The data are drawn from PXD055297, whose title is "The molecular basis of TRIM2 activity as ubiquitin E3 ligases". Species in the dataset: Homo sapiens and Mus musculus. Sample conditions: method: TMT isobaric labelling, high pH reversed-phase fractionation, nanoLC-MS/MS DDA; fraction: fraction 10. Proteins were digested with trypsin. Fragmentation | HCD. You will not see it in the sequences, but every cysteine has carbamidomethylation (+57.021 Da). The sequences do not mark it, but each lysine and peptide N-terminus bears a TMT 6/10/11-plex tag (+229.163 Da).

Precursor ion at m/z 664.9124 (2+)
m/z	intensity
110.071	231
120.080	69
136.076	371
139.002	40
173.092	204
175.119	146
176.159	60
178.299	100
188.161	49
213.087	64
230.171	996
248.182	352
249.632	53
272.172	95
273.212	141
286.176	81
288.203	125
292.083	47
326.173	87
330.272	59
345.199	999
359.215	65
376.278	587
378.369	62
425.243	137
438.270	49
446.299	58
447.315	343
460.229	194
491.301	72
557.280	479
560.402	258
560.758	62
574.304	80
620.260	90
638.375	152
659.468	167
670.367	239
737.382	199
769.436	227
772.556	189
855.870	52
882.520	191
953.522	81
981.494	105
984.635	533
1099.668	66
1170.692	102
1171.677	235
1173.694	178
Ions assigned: 213.09 PN(deam) internal, 230.17 whole tag, 326.17 PN(deam)I internal, 345.20 b1, 376.28 y1, 425.24 PN(deam)IV internal, 447.32 y2, 557.28 b3, 560.40 y3, 659.47 y4, 670.37 b4, 769.44 b5, 772.56 y5, 882.52 b6, 984.64 y7
Peptide call: DPN(deam)IVIAK, firm, 98%
Calculated monoisotopic mass: 1327.8117 Da
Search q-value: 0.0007
Residues whose order the peaks leave open: P2-N3